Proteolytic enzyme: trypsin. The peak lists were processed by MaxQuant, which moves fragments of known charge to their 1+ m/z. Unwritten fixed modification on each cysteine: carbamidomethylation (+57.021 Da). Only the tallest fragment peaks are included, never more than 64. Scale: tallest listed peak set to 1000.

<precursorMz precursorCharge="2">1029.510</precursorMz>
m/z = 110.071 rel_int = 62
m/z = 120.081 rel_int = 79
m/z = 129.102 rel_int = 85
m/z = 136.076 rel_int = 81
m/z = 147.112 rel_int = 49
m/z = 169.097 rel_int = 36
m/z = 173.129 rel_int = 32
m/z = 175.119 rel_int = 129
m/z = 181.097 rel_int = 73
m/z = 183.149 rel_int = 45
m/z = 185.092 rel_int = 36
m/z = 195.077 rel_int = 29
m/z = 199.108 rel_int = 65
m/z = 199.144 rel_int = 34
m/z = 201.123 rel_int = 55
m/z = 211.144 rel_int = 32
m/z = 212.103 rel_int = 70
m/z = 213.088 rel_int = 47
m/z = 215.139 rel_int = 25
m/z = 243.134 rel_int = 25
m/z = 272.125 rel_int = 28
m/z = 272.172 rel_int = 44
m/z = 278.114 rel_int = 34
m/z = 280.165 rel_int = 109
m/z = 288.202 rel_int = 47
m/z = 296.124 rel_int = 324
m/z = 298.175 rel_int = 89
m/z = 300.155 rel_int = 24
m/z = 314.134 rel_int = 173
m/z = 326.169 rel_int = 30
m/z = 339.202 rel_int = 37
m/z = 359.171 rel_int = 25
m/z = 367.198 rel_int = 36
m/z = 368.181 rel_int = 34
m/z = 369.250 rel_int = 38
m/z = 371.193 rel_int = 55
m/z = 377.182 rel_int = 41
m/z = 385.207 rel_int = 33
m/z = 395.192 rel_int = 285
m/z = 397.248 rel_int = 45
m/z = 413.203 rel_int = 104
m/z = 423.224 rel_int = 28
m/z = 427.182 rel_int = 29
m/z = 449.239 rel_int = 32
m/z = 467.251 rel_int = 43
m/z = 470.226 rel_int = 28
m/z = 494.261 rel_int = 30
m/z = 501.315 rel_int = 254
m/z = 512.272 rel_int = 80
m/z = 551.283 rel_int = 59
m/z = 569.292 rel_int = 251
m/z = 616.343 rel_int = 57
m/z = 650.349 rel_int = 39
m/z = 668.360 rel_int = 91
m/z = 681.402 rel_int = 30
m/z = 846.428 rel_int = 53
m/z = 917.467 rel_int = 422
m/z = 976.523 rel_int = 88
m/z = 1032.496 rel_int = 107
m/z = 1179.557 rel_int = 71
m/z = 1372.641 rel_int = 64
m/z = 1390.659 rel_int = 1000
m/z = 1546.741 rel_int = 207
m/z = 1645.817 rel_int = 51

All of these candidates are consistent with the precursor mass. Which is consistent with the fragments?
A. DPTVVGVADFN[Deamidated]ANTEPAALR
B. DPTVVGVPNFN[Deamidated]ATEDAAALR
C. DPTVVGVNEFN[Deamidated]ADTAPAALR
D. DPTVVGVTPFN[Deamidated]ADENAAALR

The answer is B.

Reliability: near certain, 99%
Labelled peaks: 175.119 = y1, 288.202 = y2, 501.315 = y5, 616.343 = y6, 846.428 = y8, 917.467 = y9, 1032.496 = y10, 1179.557 = y11, 1390.659 = y13, 1546.741 = y15, 1645.817 = y16, 213.088 = b2, 314.134 = b3, 413.203 = b4, 512.272 = b5, 569.292 = b6, 668.360 = b7, 1372.641 = y13-H2O, 195.077 = b2-H2O, 296.124 = b3-H2O, 395.192 = b4-H2O, 494.261 = b5-H2O, 551.283 = b6-H2O, 650.349 = b7-H2O, 185.092 = a2, 385.207 = a4, 173.129 = int(TV-CO), 181.097 = int(PT-H2O), 199.108 = int(PT), 199.144 = int(VV), 201.123 = int(TV), 212.103 = int(PN), 280.165 = int(PTV-H2O), 298.175 = int(PTV), 359.171 = int(PNF), 120.081 = imm F